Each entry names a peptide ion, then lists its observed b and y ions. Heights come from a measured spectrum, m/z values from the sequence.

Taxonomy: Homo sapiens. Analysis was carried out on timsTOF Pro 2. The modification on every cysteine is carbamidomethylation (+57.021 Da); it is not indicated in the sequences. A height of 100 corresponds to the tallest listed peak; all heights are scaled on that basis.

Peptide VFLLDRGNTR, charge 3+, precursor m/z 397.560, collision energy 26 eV
302.170=52 y5 2+
359.683=25 y6 2+
390.210=51 y3
416.225=22 y7 2+
447.231=39 y4
472.767=91 y8 2+
546.301=100 y9 2+
588.339=25 b5
831.443=29 y7
915.505=26 b8

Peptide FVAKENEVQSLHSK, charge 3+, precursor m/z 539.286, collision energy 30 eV
234.145=64 y2
371.204=49 y3
446.276=52 b4
484.288=56 y4
571.320=100 y5
649.839=43 y11 2+
685.357=62 y12 2+
689.362=49 b6
699.378=15 y6
798.447=38 y7
818.404=36 b7
917.473=71 b8
1170.575=56 y10

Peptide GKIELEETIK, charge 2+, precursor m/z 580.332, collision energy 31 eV
299.208=56 b3
361.245=56 y3
428.250=32 b4
490.287=57 y4
541.334=81 b5
619.330=38 y5
732.414=78 y6
799.420=100 b7
861.456=73 y7
900.467=56 b8
974.540=75 y8

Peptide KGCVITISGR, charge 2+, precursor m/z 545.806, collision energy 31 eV
346.154=25 b3
432.257=53 y4
445.223=39 b4
533.304=100 y5
558.307=50 b5
646.388=40 y6
745.457=55 y7
772.439=65 b7
905.487=11 y8
962.509=38 y9

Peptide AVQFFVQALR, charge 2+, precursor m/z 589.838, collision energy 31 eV
288.203=78 y2
299.171=50 b3
359.240=30 y3
446.240=19 b4
487.299=83 y4
586.367=54 y5
733.436=100 y6
880.504=38 y7
1008.562=62 y8

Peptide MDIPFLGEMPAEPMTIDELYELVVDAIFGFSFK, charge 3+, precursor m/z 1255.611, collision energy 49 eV
381.213=100 y3
585.303=24 y5
732.372=26 y6
736.395=40 y13 2+
903.428=14 b8
1031.520=13 y9
1034.469=13 b9
1130.588=54 y10
1202.558=27 b11
1229.656=15 y11